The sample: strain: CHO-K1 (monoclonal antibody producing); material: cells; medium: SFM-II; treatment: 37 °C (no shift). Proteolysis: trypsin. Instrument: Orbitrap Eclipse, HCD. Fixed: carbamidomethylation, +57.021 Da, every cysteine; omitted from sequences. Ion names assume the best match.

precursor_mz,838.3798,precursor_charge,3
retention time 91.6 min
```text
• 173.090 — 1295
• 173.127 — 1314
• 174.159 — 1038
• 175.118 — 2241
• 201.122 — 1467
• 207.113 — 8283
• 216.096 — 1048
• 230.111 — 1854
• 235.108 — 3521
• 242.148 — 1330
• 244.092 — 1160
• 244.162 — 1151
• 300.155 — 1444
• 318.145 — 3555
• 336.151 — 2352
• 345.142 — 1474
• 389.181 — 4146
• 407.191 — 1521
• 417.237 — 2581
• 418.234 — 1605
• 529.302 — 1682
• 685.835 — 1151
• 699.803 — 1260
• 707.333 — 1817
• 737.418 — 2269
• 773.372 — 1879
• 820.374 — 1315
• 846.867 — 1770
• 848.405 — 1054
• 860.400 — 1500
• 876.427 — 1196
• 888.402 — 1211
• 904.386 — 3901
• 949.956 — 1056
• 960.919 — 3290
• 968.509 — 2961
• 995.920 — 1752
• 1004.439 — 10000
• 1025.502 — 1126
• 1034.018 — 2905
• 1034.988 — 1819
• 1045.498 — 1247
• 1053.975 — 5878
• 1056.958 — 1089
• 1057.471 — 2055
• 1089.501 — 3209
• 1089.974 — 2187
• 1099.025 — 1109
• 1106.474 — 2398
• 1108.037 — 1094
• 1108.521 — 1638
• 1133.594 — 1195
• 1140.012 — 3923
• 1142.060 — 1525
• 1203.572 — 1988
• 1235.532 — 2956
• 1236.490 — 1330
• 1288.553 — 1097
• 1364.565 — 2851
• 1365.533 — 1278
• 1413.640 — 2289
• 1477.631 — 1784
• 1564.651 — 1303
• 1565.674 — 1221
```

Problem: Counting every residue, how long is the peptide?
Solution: 22 amino acid residues.

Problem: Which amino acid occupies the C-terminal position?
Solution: Lysine, i.e. K.

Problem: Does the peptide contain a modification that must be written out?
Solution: No, none.

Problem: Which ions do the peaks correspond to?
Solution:
529.30,y4
773.37,y6
888.40,y7
1106.47,y9
1235.53,y10
1364.57,y11
1477.63,y12
1564.65,y13
846.87,y14²⁺
904.39,y15²⁺
960.92,y16²⁺
1004.44,y17²⁺
1053.98,y18²⁺
1089.50,y19²⁺
1140.01,y20²⁺
235.11,b2
336.15,b3
407.19,b4
995.92,y17-NH3²⁺
318.15,b3-H2O
389.18,b4-H2O
207.11,a2
173.09,internal TA
173.13,internal SI-CO
201.12,internal SI
216.10,internal QS
244.09,internal DQ

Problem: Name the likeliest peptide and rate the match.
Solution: SFTAVSIDQSLEESMDEDRPEK 99%

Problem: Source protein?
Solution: NudC domain-containing protein 1 (Nudcd1, A0A9J7GJA2), residues 249 to 270 (other genes whose proteins hold it: 2).

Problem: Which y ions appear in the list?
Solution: y4, y6, y7, y9, y10, y11, y12, y13, y14, y15, y16, y17, y18, y19 and y20.

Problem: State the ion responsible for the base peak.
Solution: At m/z 1004.439: y17²⁺, corresponding to the last 17 residues (SIDQSLEESMDEDRPEK), charge 2+.